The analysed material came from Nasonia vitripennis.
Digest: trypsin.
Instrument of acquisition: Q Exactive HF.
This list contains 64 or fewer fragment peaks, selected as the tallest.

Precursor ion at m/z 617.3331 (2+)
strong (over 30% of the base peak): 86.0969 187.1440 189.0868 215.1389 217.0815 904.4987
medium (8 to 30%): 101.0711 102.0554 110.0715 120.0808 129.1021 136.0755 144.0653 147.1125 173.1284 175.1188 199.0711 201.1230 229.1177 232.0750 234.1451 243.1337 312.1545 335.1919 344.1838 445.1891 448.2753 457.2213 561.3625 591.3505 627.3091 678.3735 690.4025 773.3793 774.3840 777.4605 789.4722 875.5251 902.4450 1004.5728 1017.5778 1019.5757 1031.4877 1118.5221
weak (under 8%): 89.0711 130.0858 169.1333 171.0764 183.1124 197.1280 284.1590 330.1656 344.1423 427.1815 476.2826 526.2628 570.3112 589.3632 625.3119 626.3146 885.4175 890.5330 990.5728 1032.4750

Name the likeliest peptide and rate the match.
DTLDVELITSK (99%)

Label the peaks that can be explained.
{"86.10": "imm. L/I", "187.14": "int(TL-CO)", "904.50": "y8", "217.08": "b2", "189.09": "a2", "215.14": "int(TL)", "335.19": "y3", "690.40": "y6", "789.47": "y7", "312.15": "b3-H2O", "129.10": "y1-H2O", "147.11": "y1", "1017.58": "y9", "201.12": "int(LD-CO)", "243.13": "int(EL)", "199.07": "b2-H2O", "561.36": "y5", "102.06": "imm. E", "229.12": "int(LD)", "448.28": "y4", "234.15": "y2", "445.19": "b4", "130.09": "y1-NH3", "197.13": "int(TL-H2O)", "330.17": "b3", "344.14": "int(DVE)", "427.18": "b4-H2O"}

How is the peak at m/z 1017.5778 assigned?
m/z: 1017.5778 | Ion: y9 | Description: the last 9 residues (LDVELITSK), charge 1+

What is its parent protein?
Adenylyl cyclase-associated protein (A0A7M7QVC2), residues 1077 to 1087 (other genes whose proteins hold it: 2).

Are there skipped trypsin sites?
It has none.

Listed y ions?
y1, y2, y3, y4, y5, y6, y7, y8 and y9.